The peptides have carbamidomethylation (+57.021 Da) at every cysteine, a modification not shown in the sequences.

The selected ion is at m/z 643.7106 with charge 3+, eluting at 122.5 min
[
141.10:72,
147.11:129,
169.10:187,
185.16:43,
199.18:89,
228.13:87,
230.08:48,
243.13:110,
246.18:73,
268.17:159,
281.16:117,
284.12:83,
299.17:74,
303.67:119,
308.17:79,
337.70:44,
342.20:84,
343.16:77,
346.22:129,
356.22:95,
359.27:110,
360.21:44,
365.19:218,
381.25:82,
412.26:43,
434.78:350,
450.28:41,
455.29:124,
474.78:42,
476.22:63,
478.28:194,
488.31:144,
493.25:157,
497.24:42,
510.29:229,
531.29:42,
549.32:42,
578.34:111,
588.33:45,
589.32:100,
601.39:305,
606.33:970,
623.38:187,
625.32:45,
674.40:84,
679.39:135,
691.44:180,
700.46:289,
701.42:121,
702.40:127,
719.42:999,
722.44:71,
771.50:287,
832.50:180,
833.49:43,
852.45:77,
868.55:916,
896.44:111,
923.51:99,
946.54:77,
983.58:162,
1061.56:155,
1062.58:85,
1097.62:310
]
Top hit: IGHGIQIINDPAVLELVK
P(correct): 0.99
Mods: none
Elemental formula: C88H149N23O25
Theoretical neutral mass: 1928.1095 Da
Explained intensity: 80%
Bond coverage: 15 of 17
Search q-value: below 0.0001
Protein match: adenosine deaminase (add, Q6MHR4)
Position in protein: 228-245
Order not fixed by the main ion series: I1-H3
Annotation: {"b(7)": 719.42, "b(6)": 606.33, "y(8)": 868.55, "y(8)(2+)": 434.78, "y(10)": 1097.62, "y(5)": 601.39, "y(6)": 700.46, "y(7)": 771.50, "int(PAVLE)": 510.29, "b(4)": 365.19, "b(5)": 478.28, "int(PA)": 169.10, "int(PAVLEL)": 623.38, "b(8)": 832.50, "y(9)": 983.58, "int(PAV)": 268.17, "b(10)": 1061.56, "y(4)": 488.31, "y(1)": 147.11, "int(VLEL)": 455.29, "b(6)(2+)": 303.67, "a(6)": 578.34, "int(LE)": 243.13, "y(3)": 359.27, "int(LEL)": 356.22, "int(IN)": 228.13, "int(VLE)": 342.20, "int(DPA)": 284.12, "int(PAVL)": 381.25, "b(3)": 308.17, "int(IND)": 343.16, "b(9)": 946.54, "int(GIQ)": 299.17, "y(2)": 246.18, "int(PA-CO)": 141.10, "int(ND)": 230.08, "b(6)-H2O": 588.33, "b(7)(2+)": 360.21, "int(GIQI)": 412.26, "b(10)(2+)": 531.29, "y(10)(2+)": 549.32, "a(5)": 450.28}

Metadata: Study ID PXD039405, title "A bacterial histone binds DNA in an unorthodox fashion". Experimental condition: organism: Bdellovibrio bacteriovorus; material: cells; extract: whole cell extract; method: Q Exactive, HCD, 120 min gradient. Proteolytic enzyme: trypsin. Fragmentation method: HCD.